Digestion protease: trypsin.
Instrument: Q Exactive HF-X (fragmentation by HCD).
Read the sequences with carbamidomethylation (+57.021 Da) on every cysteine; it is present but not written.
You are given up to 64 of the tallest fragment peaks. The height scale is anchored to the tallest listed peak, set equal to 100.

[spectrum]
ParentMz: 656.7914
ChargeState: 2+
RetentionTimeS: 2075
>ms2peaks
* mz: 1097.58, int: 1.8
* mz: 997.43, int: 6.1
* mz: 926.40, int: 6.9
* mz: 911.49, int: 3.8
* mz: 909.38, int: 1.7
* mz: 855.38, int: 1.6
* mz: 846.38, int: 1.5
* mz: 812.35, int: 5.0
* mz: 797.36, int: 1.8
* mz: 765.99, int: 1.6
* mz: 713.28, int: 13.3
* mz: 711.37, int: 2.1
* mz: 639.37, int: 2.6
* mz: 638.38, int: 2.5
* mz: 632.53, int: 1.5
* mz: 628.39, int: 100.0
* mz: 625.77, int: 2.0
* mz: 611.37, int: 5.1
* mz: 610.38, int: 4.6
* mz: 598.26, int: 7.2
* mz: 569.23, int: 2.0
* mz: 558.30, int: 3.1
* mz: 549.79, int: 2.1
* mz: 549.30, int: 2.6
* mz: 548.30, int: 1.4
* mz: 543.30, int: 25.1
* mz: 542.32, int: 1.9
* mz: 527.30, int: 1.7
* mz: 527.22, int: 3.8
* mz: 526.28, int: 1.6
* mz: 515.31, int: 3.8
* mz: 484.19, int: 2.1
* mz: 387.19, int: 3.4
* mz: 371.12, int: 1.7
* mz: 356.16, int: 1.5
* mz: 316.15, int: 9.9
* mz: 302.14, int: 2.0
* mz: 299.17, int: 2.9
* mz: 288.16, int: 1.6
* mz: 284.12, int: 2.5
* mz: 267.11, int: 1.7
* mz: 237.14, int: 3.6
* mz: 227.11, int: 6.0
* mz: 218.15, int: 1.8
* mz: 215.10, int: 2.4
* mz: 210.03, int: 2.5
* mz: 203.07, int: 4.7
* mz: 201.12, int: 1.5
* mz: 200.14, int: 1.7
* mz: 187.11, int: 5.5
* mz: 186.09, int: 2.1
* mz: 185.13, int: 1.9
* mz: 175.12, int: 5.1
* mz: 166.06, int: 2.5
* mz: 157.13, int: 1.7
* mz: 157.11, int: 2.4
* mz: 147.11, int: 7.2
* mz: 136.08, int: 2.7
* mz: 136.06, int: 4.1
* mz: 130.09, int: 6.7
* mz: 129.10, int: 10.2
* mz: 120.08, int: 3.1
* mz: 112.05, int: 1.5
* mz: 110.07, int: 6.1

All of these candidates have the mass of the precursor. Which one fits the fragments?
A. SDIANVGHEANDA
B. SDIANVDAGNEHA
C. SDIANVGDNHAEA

B, that is, SDIANVDAGNEHA. Matching b and y ions: 7 for A, 11 for B and 7 for C.

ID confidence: confident
Peak assignments: 713.28 (y7), 316.15 (b3), 598.26 (y6), 926.40 (y9), 110.07 (imm. H), 997.43 (y10), 227.11 (y2), 812.35 (y8), 203.07 (b2), 527.22 (y5), 387.19 (b4), 299.17 (internal IAN), 909.38 (y9-NH3), 288.16 (a3), 356.16 (y3)